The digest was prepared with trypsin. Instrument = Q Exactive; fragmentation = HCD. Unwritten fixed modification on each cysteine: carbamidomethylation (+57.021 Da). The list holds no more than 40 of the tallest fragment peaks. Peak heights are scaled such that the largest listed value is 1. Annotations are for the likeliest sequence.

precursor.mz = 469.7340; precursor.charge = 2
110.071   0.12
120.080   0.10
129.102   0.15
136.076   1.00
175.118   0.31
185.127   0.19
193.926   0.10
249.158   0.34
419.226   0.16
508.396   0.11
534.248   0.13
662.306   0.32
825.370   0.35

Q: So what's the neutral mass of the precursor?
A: Subtract 1.00728 from the m/z and multiply the result by 2: 937.453 Da.

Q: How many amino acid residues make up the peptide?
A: It has 7 residues.

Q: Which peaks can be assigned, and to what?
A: 136.076 (immonium Y), 185.127 (y1), 249.158 (a2), 419.226 (y3), 534.248 (y4), 662.306 (y5), 825.370 (y6)

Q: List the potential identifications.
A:
  IYQDAYR(+10) 0.99

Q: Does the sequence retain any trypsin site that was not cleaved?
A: Zero.

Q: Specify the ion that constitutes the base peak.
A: The signal at m/z 136.076 is annotated immonium Y: the immonium ion of tyrosine.

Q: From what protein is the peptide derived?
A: Transcription factor A, mitochondrial (TFAM, Q00059), residues 98 to 104.